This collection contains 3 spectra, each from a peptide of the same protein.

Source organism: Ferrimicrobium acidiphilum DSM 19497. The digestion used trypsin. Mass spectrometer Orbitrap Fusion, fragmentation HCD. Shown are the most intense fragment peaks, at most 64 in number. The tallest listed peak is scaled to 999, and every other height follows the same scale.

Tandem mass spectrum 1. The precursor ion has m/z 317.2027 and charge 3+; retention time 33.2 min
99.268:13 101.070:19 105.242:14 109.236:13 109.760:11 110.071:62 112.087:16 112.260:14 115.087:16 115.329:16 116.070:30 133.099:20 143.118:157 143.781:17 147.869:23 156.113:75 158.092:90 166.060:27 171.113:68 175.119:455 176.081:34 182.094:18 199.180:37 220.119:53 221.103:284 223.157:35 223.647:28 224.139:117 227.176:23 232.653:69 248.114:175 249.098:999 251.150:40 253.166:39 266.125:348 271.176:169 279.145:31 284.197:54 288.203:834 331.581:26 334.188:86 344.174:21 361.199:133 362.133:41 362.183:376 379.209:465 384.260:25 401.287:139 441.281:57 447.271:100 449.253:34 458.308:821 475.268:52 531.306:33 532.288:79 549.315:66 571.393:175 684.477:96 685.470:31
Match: QHLIGILR (prob. 99%)
Matched peaks: 101.070: a(1), 110.071: H immonium, 112.087: R-17 immonium, 143.118: internal IG-28, 158.092: y(1)-17, 171.113: internal IG, 175.119: y(1), 199.180: internal LI-28, 223.157: internal HL-28, 227.176: internal LI, 248.114: b(2)-18, 249.098: b(2)-17, 251.150: internal HL, 266.125: b(2), 271.176: y(2)-17, 284.197: internal LIG, 288.203: y(2), 361.199: b(3)-18, 362.183: b(3)-17, 379.209: b(3), 384.260: y(3)-17, 401.287: y(3), 441.281: y(4)-17, 458.308: y(4), 475.268: b(4)-17, 531.306: b(5)-18, 532.288: b(5)-17, 549.315: b(5), 571.393: y(5), 684.477: y(6)

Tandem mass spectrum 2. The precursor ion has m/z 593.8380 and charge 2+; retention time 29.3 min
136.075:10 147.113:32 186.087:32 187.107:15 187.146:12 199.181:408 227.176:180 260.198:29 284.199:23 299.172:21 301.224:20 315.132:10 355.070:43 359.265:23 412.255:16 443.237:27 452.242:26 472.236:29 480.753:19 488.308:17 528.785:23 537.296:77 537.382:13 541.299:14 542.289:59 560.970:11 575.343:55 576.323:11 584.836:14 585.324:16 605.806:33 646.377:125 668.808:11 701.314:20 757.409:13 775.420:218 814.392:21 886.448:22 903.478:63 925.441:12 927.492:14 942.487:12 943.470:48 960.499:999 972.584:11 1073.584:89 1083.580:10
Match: LLGQEASEVLK (prob. 99%)
Matched peaks: 147.113: y(1), 186.087: internal GQ, 199.181: a(2), 227.176: b(2), 260.198: y(2), 284.199: b(3), 299.172: internal LGQ, 315.132: internal GQE, 359.265: y(3), 412.255: b(4), 443.237: y(8)-18^2, 452.242: y(8)^2, 472.236: y(9)-17^2, 480.753: y(9)^2, 488.308: y(4), 528.785: y(10)-17^2, 537.296: y(10)^2, 541.299: b(5), 575.343: y(5), 584.836: precursor-18^2, 585.324: precursor-17^2, 646.377: y(6), 757.409: y(7)-18, 775.420: y(7), 886.448: y(8)-17, 903.478: y(8), 942.487: y(9)-18, 943.470: y(9)-17, 960.499: y(9), 1073.584: y(10)

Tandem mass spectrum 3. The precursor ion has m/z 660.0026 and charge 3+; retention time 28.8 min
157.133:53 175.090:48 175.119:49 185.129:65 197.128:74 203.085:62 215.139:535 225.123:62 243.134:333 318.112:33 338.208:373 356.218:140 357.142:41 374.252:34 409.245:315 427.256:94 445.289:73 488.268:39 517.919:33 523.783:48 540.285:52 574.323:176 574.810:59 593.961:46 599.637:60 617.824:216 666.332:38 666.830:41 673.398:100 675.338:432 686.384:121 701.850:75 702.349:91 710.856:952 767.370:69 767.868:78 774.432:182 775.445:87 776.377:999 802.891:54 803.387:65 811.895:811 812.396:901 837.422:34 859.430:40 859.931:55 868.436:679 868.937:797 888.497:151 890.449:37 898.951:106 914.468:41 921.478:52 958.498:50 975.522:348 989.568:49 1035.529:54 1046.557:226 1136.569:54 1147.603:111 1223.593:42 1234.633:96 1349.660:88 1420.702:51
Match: EILAMADSTASNTVEAAKR (prob. 99%)
Matched peaks: 157.133: internal LA-28, 175.090: internal AM-28, 175.119: y(1), 185.129: internal LA, 203.085: internal AM, 215.139: a(2), 225.123: b(2)-18, 243.134: b(2), 318.112: internal MAD, 338.208: b(3)-18, 356.218: b(3), 374.252: y(3), 409.245: b(4)-18, 427.256: b(4), 445.289: y(4), 488.268: y(9)^2, 523.783: y(10)^2, 540.285: b(5)-18, 617.824: y(12)^2, 666.332: y(13)-18^2, 666.830: y(13)-17^2, 673.398: y(6), 675.338: y(13)^2, 701.850: y(14)-18^2, 702.349: y(14)-17^2, 710.856: y(14)^2, 767.370: y(15)-18^2, 767.868: y(15)-17^2, 776.377: y(15)^2, 802.891: y(16)-18^2, 803.387: y(16)-17^2, 811.895: y(16)^2, 812.396: y(16)^2 isotope, 859.430: y(17)-18^2, 859.931: y(17)-17^2, 868.436: y(17)^2, 868.937: y(17)^2 isotope, 888.497: y(8), 958.498: y(9)-17, 975.522: y(9), 1046.557: y(10), 1147.603: y(11), 1234.633: y(12), 1349.660: y(13), 1420.702: y(14)

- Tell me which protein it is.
  Cell wall synthesis protein Wag31 (FEAC_18950, A0A0D8FTG4).

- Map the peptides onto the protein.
  LLGQEASEVLK (77-87), EILAMADSTASNTVEAAKR (150-168), QHLIGILR (207-214).

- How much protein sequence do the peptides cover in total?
  They account for 38 of the protein's 735 residues (5%).